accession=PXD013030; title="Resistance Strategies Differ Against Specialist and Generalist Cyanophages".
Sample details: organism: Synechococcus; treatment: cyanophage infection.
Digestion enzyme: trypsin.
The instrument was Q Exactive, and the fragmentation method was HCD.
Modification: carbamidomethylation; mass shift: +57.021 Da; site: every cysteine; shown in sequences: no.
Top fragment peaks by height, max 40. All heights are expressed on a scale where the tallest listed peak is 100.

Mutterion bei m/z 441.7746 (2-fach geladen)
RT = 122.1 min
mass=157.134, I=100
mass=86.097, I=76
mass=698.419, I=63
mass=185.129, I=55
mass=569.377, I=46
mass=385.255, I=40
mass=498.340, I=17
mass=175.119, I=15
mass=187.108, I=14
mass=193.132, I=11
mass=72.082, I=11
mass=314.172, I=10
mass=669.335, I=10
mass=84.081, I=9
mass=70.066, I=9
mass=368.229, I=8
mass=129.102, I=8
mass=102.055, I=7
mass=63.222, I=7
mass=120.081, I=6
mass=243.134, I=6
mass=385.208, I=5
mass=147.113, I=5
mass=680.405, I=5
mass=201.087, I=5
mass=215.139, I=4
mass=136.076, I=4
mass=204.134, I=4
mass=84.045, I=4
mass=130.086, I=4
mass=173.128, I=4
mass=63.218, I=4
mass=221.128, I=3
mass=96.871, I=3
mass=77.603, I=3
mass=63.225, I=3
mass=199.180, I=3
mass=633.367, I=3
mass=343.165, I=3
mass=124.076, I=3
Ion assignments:
y1 +R: 175.119
y3 +PL: 385.255
y4 +L: 498.340
y5 +A: 569.377
y6 +E: 698.419
b2 +AL: 185.129
b3 +E: 314.172
b4 +A: 385.208
y3-17: 368.229
y6-18: 680.405
a2: 157.134
int(EA): 201.087
int(LE-28): 215.139
int(LE): 243.134
immonium P: 70.066
immonium E-18: 84.045
immonium L/I: 86.097
immonium E: 102.055
Peptide call: ALEALPLR, very strong, 99%
Mods: none; Chemical formula: C40H71N11O11; Calculated mass: 881.5335 Da; Precursor mass error: +1.4 ppm; Bond coverage: 5 of 7; Precursor neutral mass: 881.535 Da